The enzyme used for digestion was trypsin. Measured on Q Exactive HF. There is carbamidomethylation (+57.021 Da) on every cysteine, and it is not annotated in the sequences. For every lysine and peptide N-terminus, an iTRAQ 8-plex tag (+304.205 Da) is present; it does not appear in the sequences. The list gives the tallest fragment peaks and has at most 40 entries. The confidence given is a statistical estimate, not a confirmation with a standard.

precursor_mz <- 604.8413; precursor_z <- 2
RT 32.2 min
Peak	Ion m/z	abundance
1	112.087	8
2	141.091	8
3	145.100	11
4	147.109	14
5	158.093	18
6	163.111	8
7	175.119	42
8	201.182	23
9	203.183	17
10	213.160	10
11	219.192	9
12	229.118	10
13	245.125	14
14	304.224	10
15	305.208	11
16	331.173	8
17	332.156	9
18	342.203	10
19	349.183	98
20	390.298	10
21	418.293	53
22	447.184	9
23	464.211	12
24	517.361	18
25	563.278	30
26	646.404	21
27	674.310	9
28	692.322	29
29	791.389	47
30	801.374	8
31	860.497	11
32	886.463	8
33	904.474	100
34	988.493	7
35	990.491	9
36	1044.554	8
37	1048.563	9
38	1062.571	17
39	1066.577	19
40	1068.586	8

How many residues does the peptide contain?
Number of residues: 8.

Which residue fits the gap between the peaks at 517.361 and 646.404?
Gap 129.043: glutamate (E), residue mass 129.043.

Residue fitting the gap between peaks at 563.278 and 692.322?
Difference 129.044, in line with glutamate (E) (residue mass 129.043).

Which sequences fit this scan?
LVEVDSSR
How sure: 99%

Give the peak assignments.
imm R-NH3 = 112.087; y1-NH3 = 158.093; y1 = 175.119; int VE = 229.118; y2-NH3 = 245.125; y3-H2O = 331.173; y3-NH3 = 332.156; y3 = 349.183; a1 = 390.298; b1 = 418.293; y4-NH3 = 447.184; y4 = 464.211; b2 = 517.361; y5 = 563.278; b3 = 646.404; y6-H2O = 674.310; y6 = 692.322; y7 = 791.389; b5 = 860.497

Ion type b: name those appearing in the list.
b1, b2, b3 and b5.

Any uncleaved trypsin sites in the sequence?
There are none.

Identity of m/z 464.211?
That's y4 at m/z 464.211, in other words the last 4 residues (DSSR), charge 1+.